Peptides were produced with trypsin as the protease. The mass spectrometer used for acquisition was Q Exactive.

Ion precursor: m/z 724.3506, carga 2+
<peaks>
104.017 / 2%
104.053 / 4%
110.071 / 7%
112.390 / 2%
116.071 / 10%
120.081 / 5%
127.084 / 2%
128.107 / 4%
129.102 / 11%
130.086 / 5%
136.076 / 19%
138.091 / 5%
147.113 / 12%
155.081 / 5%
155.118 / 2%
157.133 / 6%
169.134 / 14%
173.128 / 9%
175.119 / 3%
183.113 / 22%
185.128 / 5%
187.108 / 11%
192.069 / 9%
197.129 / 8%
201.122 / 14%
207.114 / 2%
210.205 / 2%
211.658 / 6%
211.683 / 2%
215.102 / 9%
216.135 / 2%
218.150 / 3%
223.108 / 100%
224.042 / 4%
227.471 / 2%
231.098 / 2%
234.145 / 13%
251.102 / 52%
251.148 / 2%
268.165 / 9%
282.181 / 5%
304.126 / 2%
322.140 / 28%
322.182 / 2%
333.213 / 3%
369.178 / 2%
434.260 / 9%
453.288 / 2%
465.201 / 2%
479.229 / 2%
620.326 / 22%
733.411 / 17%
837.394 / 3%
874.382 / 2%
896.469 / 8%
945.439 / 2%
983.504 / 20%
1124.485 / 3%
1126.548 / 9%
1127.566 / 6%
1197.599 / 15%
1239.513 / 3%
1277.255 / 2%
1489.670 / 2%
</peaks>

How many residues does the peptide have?
It has 13 residues.

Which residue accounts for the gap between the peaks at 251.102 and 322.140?
The separation is 71.038, consistent with alanine (A) at residue mass 71.037.

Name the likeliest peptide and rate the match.
SYAE(+14.02)SYLGETVSK
Posterior probability: 90%
Other contenders: nothing close

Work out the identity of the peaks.
129.102 y1-H2O; 130.086 y1-NH3; 136.076 Imm-Y; 147.113 y1; 173.128 internal TV-CO; 183.113 internal TV-H2O; 187.108 internal VS; 201.122 internal TV; 215.102 internal AE(+14.02); 216.135 y2-H2O; 223.108 a2; 231.098 internal E(+14.02)S; 234.145 y2; 251.102 b2; 304.126 b3-H2O; 322.140 b3; 333.213 y3; 434.260 y4; 465.201 b4; 620.326 y6; 733.411 y7; 896.469 y8; 983.504 y9; 1197.599 y11

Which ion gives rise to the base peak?
m/z 223.108 = a2; the first 2 residues (SY), charge 1+, minus CO.

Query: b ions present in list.
b2, b3 and b4.